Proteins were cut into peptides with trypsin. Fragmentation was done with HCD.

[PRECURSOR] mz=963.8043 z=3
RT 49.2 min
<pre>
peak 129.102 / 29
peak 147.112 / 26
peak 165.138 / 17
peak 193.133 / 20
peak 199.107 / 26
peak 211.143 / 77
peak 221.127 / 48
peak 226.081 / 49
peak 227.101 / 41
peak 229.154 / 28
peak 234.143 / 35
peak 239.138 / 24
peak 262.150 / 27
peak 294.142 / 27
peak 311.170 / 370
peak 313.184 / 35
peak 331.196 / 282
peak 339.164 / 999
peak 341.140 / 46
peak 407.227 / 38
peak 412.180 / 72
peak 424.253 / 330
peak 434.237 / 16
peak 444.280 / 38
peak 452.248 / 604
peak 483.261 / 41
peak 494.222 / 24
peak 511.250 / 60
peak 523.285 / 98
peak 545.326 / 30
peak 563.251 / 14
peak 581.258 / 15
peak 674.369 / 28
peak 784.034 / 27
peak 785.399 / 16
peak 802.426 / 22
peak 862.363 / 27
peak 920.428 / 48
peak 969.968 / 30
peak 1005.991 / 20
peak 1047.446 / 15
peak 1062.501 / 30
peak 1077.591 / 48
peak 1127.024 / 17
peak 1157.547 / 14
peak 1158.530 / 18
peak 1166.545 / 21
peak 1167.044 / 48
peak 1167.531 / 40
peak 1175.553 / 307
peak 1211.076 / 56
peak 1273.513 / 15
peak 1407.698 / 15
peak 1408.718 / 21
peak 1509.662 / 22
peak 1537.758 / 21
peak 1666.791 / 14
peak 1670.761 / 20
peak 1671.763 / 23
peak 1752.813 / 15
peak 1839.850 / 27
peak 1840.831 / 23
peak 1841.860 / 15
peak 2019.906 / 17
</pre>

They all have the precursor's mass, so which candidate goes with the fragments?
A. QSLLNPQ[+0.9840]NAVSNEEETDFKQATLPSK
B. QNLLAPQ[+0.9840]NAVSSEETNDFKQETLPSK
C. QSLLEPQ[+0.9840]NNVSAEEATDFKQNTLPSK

Candidate B: QNLLAPQ[+0.9840]NAVSSEETNDFKQETLPSK. The number of matched b and y ions is 5 for A, 17 for B and 5 for C.

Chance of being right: 85%
Other possibilities: QNLLAPQN[+0.9840]AVSSEETNDFKQETLPSK [10%]
Fragment annotation, taking the likeliest candidate: 129.102: y1-H2O | 147.112: y1 | 199.107: internal-PQ[+0.9840]-CO | 211.143: internal-LP | 226.081: b2-NH3 | 227.101: internal-PQ[+0.9840] | 234.143: y2 | 313.184: y3-H2O | 331.196: y3 | 339.164: b3-NH3 | 412.180: internal-APQ[+0.9840]N | 444.280: y4 | 452.248: b4-NH3 | 511.250: internal-PQ[+0.9840]NAV | 523.285: b5-NH3 | 545.326: y5 | 674.369: y6 | 785.399: y7-NH3 | 802.426: y7 | 920.428: y16^2 | 969.968: y17^2 | 1062.501: y19^2 | 1077.591: y9 | 1127.024: y20^2 | 1166.545: y21-H2O^2 | 1167.044: y21-NH3^2 | 1175.553: y21^2 | 1211.076: y22^2 | 1407.698: y12 | 1752.813: y15 | 1839.850: y16